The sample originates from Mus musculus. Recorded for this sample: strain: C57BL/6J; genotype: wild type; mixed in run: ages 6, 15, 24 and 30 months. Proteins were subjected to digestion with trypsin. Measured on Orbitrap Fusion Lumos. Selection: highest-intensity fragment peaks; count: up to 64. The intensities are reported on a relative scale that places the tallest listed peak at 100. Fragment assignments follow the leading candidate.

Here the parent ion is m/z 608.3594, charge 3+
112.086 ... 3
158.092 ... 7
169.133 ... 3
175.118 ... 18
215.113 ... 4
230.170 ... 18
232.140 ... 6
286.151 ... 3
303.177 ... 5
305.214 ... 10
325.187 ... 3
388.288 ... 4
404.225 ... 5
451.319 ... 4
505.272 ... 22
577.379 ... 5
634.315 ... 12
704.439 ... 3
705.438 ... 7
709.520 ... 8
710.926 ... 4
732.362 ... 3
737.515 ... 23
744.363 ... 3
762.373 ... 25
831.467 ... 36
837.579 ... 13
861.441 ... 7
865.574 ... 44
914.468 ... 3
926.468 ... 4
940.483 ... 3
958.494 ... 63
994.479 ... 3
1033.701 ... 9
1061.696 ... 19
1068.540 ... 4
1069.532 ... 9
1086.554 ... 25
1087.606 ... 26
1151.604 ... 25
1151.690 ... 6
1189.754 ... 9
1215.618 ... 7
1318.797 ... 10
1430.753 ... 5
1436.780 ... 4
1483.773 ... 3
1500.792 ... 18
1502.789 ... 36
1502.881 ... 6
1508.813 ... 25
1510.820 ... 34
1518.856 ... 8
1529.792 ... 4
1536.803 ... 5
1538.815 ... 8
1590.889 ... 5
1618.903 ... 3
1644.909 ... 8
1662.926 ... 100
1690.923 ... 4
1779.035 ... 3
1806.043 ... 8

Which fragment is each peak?
175.12,y1 +R
232.14,y2 +G
303.18,y3 +A
404.23,y4 +T
505.27,y5 +T
634.32,y6 +E
762.37,y7 +Q
861.44,y8 +V
958.49,y9 +P
1086.55,y10 +Q
737.52,b1 +[+304.2071]-K[+304.2071]
865.57,b2 +Q
1061.70,b4 +PV
1189.75,b5 +Q
1318.80,b6 +E
158.09,y1-NH3
215.11,y2-NH3
286.15,y3-NH3
744.36,y7-H2O
940.48,y9-H2O
1068.54,y10-H2O
1069.53,y10-NH3
1502.88,b8-H2O
709.52,a1
837.58,a2
1033.70,a4
325.19,int(QPV)
112.09,immonium R-NH3
305.21,cleaved tag

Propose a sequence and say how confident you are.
{"[+304.2071]-K[+304.2071]QPVQETTAGR": "99%"}

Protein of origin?
Vascular endothelial growth factor receptor 1 (Flt1, P35969), residues 341 to 351.

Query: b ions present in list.
b1, b2, b4, b5 and b6.

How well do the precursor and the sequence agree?
The calculated m/z comes out at 608.3592, for an error of +0.3 ppm.

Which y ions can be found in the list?
y1, y2, y3, y4, y5, y6, y7, y8, y9 and y10.